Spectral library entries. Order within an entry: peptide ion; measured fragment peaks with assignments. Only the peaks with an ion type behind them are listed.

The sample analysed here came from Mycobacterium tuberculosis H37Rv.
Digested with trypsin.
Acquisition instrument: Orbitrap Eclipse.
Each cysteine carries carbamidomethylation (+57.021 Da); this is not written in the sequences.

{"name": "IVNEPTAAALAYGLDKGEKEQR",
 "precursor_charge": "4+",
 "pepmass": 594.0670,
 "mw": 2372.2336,
 "msms": {"136.075": [155, "immonium Y"], "171.113": [87, "internal GL"], "175.118": [207, "y1"], "185.164": [804, "a2"], "199.107": [115, "internal PT"], "213.159": [237, "b2"], "214.117": [108, "internal VN"], "216.097": [222, "internal NE-CO"], "226.081": [169, "internal NE-H2O"], "244.092": [206, "internal NE"], "270.145": [104, "internal PTA"], "303.177": [334, "y2"], "327.202": [140, "b3"], "341.184": [128, "internal PTAA"], "432.219": [96, "y3"], "437.741": [164, "y7++"], "551.796": [100, "y9++"], "560.313": [131, "y4"], "580.308": [521, "y10++"], "640.007": [507, "y18+++"], "661.840": [700, "y11++"], "697.358": [999, "y12++"], "746.380": [415, "y6"], "753.901": [365, "y13++"], "754.401": [450, "y13++ isotope"], "789.417": [430, "y14++"], "796.420": [150, "b8"], "824.940": [335, "y15++"], "825.439": [427, "y15++ isotope"], "860.455": [396, "y16++"], "867.454": [158, "b9"], "874.472": [271, "y7"], "910.982": [354, "y17++"], "959.506": [703, "y18++"], "989.502": [187, "y8"], "1159.609": [266, "y10"], "1322.667": [120, "y11"]}}
Certainty: 99%

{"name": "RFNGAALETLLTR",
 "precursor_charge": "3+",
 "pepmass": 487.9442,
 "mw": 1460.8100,
 "msms": {"120.080": [103, "immonium F"], "175.117": [358, "y1"], "187.143": [105, "internal TL-CO"], "201.096": [377, "b3-NH3++"], "215.137": [86, "internal TL"], "243.132": [54, "internal LE"], "258.154": [90, "y2-H2O"], "259.138": [74, "y2-NH3"], "276.164": [115, "y2"], "389.246": [398, "y3"], "418.212": [60, "b3"], "475.236": [198, "b4"], "502.329": [225, "y4"], "518.276": [92, "a5"], "546.273": [324, "b5"], "589.313": [371, "a6"], "603.376": [567, "y5"], "617.307": [999, "b6"], "702.396": [182, "a7"], "714.403": [233, "y6-H2O"], "730.390": [314, "b7"], "732.414": [541, "y6"], "831.438": [80, "a8"], "845.502": [69, "y7"], "859.431": [144, "b8"], "942.472": [93, "b9-H2O"], "960.479": [78, "b9"]}}
Certainty: 99%